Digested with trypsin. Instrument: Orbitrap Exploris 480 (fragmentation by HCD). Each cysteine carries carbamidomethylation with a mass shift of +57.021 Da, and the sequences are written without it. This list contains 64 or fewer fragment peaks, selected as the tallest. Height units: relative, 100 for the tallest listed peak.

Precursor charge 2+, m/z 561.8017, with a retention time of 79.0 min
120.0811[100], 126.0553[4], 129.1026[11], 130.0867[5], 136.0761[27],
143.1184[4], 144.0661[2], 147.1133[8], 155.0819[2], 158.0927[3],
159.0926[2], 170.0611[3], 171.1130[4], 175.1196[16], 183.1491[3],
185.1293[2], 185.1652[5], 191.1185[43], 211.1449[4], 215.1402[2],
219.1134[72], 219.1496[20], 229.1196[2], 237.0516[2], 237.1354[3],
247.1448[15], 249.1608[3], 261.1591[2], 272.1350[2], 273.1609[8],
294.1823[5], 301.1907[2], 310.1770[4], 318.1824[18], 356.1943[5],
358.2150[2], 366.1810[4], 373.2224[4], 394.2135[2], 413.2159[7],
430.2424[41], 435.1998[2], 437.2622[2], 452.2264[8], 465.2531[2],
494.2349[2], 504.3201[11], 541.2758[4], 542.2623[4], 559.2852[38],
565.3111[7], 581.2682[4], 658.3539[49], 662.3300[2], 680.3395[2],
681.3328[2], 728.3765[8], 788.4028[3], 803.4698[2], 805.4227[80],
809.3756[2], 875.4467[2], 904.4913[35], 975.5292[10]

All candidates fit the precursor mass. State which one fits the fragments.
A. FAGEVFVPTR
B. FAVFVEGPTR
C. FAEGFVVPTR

B, that is, FAVFVEGPTR. b and y ions matched in the spectrum: 6 for A, 11 for B and 5 for C.

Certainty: 0.99
Peak assignments:
- 175.1196: y1
- 373.2224: y3
- 430.2424: y4
- 559.2852: y5
- 658.3539: y6
- 805.4227: y7
- 904.4913: y8
- 975.5292: y9
- 219.1134: b2
- 318.1824: b3
- 465.2531: b4
- 158.0927: y1-NH3
- 356.1943: y3-NH3
- 413.2159: y4-NH3
- 541.2758: y5-H2O
- 542.2623: y5-NH3
- 788.4028: y7-NH3
- 394.2135: y7-H2O++
- 191.1185: a2
- 143.1184: int(AV-CO)
- 155.0819: int(GP)
- 171.1130: int(AV)
- 219.1496: int(VF-CO)
- 229.1196: int(VE)
- 247.1448: int(VF)
- 120.0811: immonium F